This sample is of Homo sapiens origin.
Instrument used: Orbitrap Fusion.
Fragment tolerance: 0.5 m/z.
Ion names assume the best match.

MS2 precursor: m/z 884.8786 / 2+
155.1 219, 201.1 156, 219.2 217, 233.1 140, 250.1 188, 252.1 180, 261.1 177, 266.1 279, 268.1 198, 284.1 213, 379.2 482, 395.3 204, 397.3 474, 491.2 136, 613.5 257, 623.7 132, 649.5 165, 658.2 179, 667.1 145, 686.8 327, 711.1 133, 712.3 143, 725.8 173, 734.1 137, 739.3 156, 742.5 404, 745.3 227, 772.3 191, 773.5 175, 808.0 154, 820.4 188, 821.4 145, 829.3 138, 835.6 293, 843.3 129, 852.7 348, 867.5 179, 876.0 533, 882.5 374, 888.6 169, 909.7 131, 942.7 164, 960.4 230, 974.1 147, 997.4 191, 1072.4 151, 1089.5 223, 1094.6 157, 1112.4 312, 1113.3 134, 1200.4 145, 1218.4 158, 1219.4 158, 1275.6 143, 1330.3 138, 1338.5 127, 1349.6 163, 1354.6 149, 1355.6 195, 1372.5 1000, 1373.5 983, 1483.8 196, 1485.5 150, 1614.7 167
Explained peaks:
y1	155.1
b2-H2O	250.1
y2-H2O	266.1
b2	268.1
y2	284.1
b3-H2O	379.2
y3-H2O	395.3
b3	397.3
y5	658.2
y11^2	686.8
y6	745.3
b6	772.3
b13^2 or y13-H2O^2	808.0
precursor-H2O^2	876.0
y7	882.5
y8	997.4
y9	1112.4
y9+i	1113.3
y10	1275.6
b11-H2O	1338.5
y11	1372.5
y11+i	1373.5
b12	1485.5
b13	1614.7
Peptide matches:
1. K[+8.0142]MEPYDDHSNMEEK[+8.0142] (0.99)
Modified residues: a heavy SILAC label on K1 and a heavy SILAC label on K14
Chemical formula: C60[13C]12H109N15[15N]4O28S2
Explained intensity: 51%
Cleavages seen: 10 of 13
From protein: HAUS augmin-like complex subunit 6 (HAUS6, Q7Z4H7)
Position in protein: 217-230
Observed mass: 1767.743 Da
Stretches of unproven order: K1-M2, N10-E12